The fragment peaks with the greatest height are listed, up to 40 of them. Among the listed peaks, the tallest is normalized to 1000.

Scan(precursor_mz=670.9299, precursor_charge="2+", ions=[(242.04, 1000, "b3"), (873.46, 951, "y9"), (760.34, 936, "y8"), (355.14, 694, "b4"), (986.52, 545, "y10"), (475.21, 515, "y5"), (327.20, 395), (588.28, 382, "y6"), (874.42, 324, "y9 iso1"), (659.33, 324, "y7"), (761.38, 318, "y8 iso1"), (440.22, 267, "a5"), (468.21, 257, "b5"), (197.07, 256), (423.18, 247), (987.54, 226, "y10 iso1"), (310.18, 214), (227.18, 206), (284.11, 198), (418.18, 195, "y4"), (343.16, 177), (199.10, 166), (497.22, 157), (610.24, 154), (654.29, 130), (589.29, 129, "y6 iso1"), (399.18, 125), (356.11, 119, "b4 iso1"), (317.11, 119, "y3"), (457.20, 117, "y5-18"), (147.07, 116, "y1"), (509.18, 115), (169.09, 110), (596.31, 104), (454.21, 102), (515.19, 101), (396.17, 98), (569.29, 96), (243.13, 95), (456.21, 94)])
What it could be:
#1 GALLLITAIGTAVK, probability 0.99
Calculated mass: 1339.8439 Da; Precursor mass error: +1.0 ppm; Intensity explained: 69%; From protein: UPF0145 protein Tery_3795 (Tery_3795, Q10Y33); Residues: 93-106; Measured neutral mass: 1339.845 Da

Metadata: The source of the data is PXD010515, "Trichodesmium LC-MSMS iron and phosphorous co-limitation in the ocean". Taxon: Trichodesmium erythraeum IMS101. Cleaved with trypsin. The experiment used Orbitrap Fusion as its mass spectrometer. Expect fragment mass errors of up to 0.5 m/z.